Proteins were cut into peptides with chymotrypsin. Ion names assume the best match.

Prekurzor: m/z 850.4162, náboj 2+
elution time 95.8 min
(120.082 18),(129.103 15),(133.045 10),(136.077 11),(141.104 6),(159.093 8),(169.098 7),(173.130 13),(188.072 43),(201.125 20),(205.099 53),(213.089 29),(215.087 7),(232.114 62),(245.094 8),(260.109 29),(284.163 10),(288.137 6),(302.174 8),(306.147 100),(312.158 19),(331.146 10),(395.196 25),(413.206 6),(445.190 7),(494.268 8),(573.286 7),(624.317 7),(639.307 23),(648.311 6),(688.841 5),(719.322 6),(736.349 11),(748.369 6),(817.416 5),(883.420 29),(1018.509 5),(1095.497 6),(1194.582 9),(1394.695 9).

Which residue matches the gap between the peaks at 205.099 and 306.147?
The residue mass of threonine (T) is 101.048, which matches the gap of 101.048.

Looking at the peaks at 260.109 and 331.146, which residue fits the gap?
The gap amounts to 71.037; the matching residue is alanine (A) at residue mass 71.037.

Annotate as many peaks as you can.
205.099 = y1, 306.147 = y2, 817.416 = y7, 260.109 = b2, 331.146 = b3, 445.190 = b4, 573.286 = b5, 736.349 = b6, 883.420 = b7, 1095.497 = b9, 1194.582 = b10, 648.311 = b11^2, 1394.695 = b12, 748.369 = b13^2, 288.137 = y2-H2O, 719.322 = b6-NH3, 639.307 = b11-H2O^2, 688.841 = b12-H2O^2, 133.045 = a1, 232.114 = a2, 173.130 = int. VT-CO, 201.125 = int. VT, 213.089 = int. PD, 284.163 = int. TVT-H2O, 302.174 = int. TVT, 312.158 = int. PDV, 413.206 = int. PDVT, 120.082 = immonium F, 136.077 = immonium Y, 159.093 = immonium W

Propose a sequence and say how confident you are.
1. C(+57.02)VANKYFPDVTVTW | 99%

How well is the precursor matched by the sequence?
Against the calculated m/z of 850.4111, the error is +6.0 ppm.

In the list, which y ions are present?
y1, y2 and y7.